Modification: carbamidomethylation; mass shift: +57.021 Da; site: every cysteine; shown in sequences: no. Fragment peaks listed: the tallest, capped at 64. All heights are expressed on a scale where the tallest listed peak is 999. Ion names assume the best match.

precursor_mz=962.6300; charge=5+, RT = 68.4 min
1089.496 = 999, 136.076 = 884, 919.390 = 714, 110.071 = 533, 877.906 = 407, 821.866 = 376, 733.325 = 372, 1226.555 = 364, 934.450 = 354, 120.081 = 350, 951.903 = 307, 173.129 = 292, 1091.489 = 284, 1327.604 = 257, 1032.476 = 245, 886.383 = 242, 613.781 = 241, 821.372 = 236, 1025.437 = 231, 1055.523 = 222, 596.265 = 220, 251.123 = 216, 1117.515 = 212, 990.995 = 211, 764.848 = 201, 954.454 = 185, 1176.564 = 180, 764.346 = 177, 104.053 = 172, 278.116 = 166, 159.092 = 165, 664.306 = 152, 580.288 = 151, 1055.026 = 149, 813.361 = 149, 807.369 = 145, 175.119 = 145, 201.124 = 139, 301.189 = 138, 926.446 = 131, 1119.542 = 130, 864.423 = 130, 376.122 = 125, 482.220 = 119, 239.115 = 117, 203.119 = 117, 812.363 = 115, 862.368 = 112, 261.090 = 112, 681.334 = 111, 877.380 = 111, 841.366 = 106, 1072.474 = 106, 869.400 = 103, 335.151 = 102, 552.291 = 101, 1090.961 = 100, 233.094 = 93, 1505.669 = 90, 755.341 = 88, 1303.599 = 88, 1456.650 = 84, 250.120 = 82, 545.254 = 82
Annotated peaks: y1 (175.12) | y2 (335.15) | y3 (482.22) | y4 (596.27) | y5 (733.33) | y6 (862.37) | y7 (919.39) | y8 (1032.48) | y9 (1089.50) | y9(2+) (545.25) | y10 (1226.56) | y10(2+) (613.78) | y11 (1327.60) | y11(2+) (664.31) | y12 (1456.65) | y13(2+) (764.35) | y14(2+) (821.87) | y15(2+) (886.38) | y16(2+) (951.90) | y17(2+) (1025.44) | y18(2+) (1090.96) | b2 (201.12) | b5 (580.29) | b6 (681.33) | b7 (841.37) | b8 (954.45) | b9 (1117.52) | b10 (1303.60) | b13(2+) (821.37) | b14(2+) (877.91) | b15(2+) (934.45) | b16(2+) (991.00) | b17(2+) (1055.03) | b18(2+) (1119.54) | b19(2+) (1176.56) | y9-NH3 (1072.47) | y13-H2O(2+) (755.34) | y15-H2O(2+) (877.38) | b13-H2O(2+) (812.36) | b14-NH3(2+) (869.40) | a2 (173.13) | a5 (552.29) | internal HT (239.12) | internal NY-CO (250.12) | internal ME (261.09) | internal NY (278.12) | internal MED (376.12) | immonium M (104.05) | immonium H (110.07) | immonium F (120.08) | immonium Y (136.08) | immonium W (159.09) | y13(2+) isotope (764.85) | b17(2+) isotope (1055.52)
Match: TVNQHTCLYWNSHLLLQENYNMFMEDAETHGIGEHNFCR (near certain, 99%)
Mods: only the fixed ones | Share of listed intensity explained: 89% | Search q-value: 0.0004 | From protein: Factor VII-activating protease (HABP2, A0A6J2D0T0) | Order not fixed by the main ion series: T1-V2, N3-H5, N11-H13, Y20-N21

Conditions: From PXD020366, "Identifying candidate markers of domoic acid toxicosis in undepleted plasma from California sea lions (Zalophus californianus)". Material from Zalophus californianus was analysed. Experimental condition: material: plasma, undepleted. For digestion, trypsin was used. The spectra were recorded on Orbitrap Fusion Lumos.